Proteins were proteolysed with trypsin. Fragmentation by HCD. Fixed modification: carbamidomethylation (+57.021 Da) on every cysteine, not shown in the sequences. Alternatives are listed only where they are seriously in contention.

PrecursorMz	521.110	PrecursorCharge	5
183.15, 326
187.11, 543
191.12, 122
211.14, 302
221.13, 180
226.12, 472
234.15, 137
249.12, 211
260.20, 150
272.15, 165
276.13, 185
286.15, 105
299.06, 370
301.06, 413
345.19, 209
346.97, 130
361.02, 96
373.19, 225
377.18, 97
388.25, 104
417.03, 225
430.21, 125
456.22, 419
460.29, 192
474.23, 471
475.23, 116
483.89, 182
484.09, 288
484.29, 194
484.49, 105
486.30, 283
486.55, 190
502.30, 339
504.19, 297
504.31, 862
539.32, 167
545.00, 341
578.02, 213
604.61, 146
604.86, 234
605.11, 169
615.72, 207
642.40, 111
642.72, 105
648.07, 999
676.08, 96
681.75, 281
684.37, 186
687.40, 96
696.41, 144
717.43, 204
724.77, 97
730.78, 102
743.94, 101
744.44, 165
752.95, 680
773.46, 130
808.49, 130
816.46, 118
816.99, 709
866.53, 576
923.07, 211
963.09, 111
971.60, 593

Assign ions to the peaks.
m/z 183.15: internal PL-CO
m/z 187.11: b2
m/z 211.14: internal PL
m/z 221.13: internal FT-CO
m/z 226.12: internal PGA
m/z 249.12: internal FT
m/z 260.20: y2
m/z 276.13: internal GAF
m/z 373.19: internal PGAF
m/z 377.18: internal GAFT
m/z 388.25: y3
m/z 474.23: internal PGAFT
m/z 483.89: y21^5
m/z 484.09: y21^5 iso1
m/z 484.29: y4-H2O
m/z 502.30: y4
m/z 545.00: y13^3
m/z 578.02: y14^3
m/z 615.72: y15^3
m/z 648.07: y16^3
m/z 681.75: y17^3
m/z 687.40: y11-H2O^2
m/z 696.41: y11^2
m/z 717.43: y6
m/z 730.78: y18^3
m/z 743.94: y12-H2O^2
m/z 744.44: y12-NH3^2
m/z 752.95: y12^2
m/z 773.46: y20^3
m/z 808.49: y13-NH3^2
m/z 816.99: y13^2
m/z 866.53: y14^2
m/z 923.07: y15^2
m/z 963.09: y16-NH3^2
m/z 971.60: y16^2

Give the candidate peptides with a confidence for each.
1) VSPGAFTPLVKLERLYLSKNQLK 99%